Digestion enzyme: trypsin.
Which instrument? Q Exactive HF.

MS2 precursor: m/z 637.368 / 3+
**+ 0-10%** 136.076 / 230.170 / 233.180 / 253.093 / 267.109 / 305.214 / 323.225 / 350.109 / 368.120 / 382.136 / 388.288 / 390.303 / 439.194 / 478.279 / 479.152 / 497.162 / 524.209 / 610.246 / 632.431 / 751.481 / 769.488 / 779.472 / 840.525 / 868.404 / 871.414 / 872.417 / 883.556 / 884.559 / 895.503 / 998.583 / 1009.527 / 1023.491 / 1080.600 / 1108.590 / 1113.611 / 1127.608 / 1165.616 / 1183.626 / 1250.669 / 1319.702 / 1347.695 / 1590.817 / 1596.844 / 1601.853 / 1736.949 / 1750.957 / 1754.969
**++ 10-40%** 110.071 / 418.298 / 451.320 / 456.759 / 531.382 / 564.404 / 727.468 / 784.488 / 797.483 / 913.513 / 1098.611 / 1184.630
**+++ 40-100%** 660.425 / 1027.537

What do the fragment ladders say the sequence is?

Precursor record: m/z 637.368 | charge 3+ | neutral mass 1909.082 Da.

y series | from C-terminus | start H2O + H+ (19.018):
y1 451.320: +432.302 = K(+304.21)
y2 564.404: +113.084 = L/I
y3 727.468: +163.064 = Y
y4 784.488: +57.020 = G
y5 883.556: +99.068 = V
y6 998.583: +115.027 = D
y7 1113.611: +115.028 = D
y8 1250.669: +137.058 = H
Remaining mass between the last y ion and MH+: 659.42 = an unassigned stretch

b ions read from the N-terminal end; the starting point is a proton (1.007):
b1 418.298: +417.291 = L/I with the terminal +304.21
b2 531.382: +113.084 = L/I
b3 660.425: +129.043 = E
b4 797.483: +137.058 = H
b6 1027.537: +230.054 = a mass that would fit D + D
b 1183.626: +156.089 = a mass that would fit R, or G + V
Interval from the last b ion to the full peptide (MH+ less H2O): 708.45 = an unassigned stretch

The peptide [+304.2071]-ILEHDDVGYLK[+304.2071] is the match, with a theoretical mass of 1909.081 Da. Note that the steps do not separate L from I.

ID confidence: very high
Fragment annotation: 451.320 y1, 564.404 y2, 727.468 y3, 784.488 y4, 883.556 y5, 998.583 y6, 1113.611 y7, 1250.669 y8, 418.298 b1, 531.382 b2, 660.425 b3, 797.483 b4, 456.759 b5^2+, 1027.537 b6, 1183.626 b8, 779.472 b4-H2O, 1009.527 b6-H2O, 1108.590 b7-H2O, 1165.616 b8-H2O, 390.303 a1, 632.431 a3, 769.488 a4, 253.093 HD internal, 267.109 EH internal, 368.120 HDD internal, 382.136 EHD internal, 497.162 EHDD internal, 110.071 imm. H, 136.076 imm. Y, 305.214 intact tag